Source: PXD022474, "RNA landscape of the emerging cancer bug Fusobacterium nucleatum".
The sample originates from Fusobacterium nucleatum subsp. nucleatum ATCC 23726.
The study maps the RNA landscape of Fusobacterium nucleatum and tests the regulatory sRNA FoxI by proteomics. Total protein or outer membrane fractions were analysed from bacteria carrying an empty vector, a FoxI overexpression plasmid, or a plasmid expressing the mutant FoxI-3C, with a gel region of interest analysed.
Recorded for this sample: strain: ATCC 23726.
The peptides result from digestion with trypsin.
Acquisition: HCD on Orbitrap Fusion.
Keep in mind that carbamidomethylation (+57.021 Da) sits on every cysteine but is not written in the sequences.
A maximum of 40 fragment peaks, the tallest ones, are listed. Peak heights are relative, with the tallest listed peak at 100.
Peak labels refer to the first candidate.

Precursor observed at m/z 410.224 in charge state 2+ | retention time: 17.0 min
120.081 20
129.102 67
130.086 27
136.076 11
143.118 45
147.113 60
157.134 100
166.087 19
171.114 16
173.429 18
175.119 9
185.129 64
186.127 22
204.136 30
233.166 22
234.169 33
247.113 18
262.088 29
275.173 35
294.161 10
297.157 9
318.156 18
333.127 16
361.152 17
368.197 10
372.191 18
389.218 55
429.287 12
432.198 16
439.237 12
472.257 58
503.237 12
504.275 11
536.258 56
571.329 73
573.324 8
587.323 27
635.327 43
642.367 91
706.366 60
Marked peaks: 129.10 y1-H2O, 130.09 y1-NH3, 143.12 internal AV-CO, 147.11 y1, 157.13 a2, 171.11 internal AV, 185.13 b2, 186.13 y2-H2O, 204.14 y2, 247.11 internal VM[Oxidation], 262.09 internal M[Oxidation]N, 275.17 y3, 333.13 internal M[Oxidation]NA, 372.19 y4-NH3, 389.22 y4, 432.20 internal AVM[Oxidation]N, 472.26 y5-CH4SO, 536.26 y5, 571.33 y6-CH4SO, 635.33 y6, 642.37 y7-CH4SO, 706.37 y7
Suggested sequence: IAVM[Oxidation]NAGK
ID confidence: 0.99
Modifications: oxidation on M4
Chemical formula: C34H62N10O11S
Theoretical neutral mass: 818.4320 Da
Share of listed intensity explained: 78%
Backbone bonds with an ion: 7 of 7
Source protein: Spermidine/putrescine import ATP-binding protein PotA (potA, Q8RI39)
Location: 206-213
Measured neutral mass: 818.433 Da
Order not fixed by the main ion series: none